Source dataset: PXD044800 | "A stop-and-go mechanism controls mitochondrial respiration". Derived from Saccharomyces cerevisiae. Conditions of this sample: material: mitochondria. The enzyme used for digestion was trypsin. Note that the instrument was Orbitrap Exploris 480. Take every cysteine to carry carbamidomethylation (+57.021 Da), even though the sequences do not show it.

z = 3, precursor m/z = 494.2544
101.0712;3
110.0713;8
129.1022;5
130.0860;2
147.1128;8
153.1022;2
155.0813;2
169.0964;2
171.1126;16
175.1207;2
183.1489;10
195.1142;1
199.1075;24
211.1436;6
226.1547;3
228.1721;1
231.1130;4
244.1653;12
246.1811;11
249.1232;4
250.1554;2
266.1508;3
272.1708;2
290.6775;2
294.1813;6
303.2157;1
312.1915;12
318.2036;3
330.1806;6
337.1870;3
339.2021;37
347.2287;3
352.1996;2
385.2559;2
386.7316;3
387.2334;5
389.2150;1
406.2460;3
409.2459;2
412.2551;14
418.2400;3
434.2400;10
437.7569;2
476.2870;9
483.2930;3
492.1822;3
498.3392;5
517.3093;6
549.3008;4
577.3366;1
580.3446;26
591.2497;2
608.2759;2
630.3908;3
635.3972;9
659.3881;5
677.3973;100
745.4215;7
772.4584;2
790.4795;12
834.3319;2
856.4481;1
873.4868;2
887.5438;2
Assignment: QDHQVQDLVDRK
Match confidence: 90%
Elemental formula: C61H101N21O22 | Calculated mass: 1479.7430 Da | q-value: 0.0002 | Source protein: MICOS complex subunit MIC12 (MIC12, P38341) | Residues: 45-56 | Observed mass: 1479.741 Da
Peaks accounted for: [(110.07, "imm H"), (147.11, "y(1)"), (745.42, "y(6)"), (517.31, "y(4)"), (129.10, "y(1)-H2O"), (418.24, "y(3)"), (630.39, "y(5)"), (492.18, "b(4)-NH3"), (101.07, "a(1)"), (591.25, "b(5)-NH3"), (250.16, "y(4)-H2O^2+"), (608.28, "b(5)"), (834.33, "b(7)-NH3"), (130.09, "y(1)-NH3"), (873.49, "y(7)"), (856.45, "y(7)-NH3"), (303.22, "y(2)")]